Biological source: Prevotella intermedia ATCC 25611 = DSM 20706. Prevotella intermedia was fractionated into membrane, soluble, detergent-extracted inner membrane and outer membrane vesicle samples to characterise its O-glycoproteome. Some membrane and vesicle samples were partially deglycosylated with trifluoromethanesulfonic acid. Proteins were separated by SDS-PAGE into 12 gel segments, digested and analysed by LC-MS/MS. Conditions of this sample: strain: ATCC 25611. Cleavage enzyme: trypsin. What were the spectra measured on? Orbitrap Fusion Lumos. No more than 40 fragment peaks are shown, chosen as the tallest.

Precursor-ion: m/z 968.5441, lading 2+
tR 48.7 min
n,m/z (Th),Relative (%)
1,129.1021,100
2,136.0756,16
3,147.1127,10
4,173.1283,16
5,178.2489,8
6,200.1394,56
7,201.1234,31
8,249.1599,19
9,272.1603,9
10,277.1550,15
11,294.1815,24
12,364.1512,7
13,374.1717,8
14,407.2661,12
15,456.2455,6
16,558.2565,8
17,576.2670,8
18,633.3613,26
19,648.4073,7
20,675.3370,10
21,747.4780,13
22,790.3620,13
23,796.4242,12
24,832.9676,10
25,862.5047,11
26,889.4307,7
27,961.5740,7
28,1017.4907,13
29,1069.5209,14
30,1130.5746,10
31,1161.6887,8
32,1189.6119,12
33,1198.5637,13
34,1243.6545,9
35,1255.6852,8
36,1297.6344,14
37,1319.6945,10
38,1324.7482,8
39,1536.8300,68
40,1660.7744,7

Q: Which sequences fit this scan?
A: SLAKPDYSLVDVQLIFK (confidence 99%)

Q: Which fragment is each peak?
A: y1-H2O+ (129.10), Imm-Y (136.08), y1+ (147.11), a2+ (173.13), AK internal (200.14), b2+ (201.12), b3+ (272.16), y2-NH3+ (277.16), y2+ (294.18), y3+ (407.27), DVQL internal (456.25), PDYSL internal (576.27), y5+ (648.41), PDYSLV internal (675.34), y6+ (747.48), y14++ (832.97), y7+ (862.50), y8+ (961.57), y10+ (1161.69), b11+ (1189.61), y11+ (1324.75), y13+ (1536.83)
Likely also present: YLAEYVESADYPEFIK, charge 2, m/z 968.96; its peaks: y5+ (633.36), y6+ (796.42), y9+ (1069.52), y10+ (1198.56), y11+ (1297.63), y14+ (1660.77)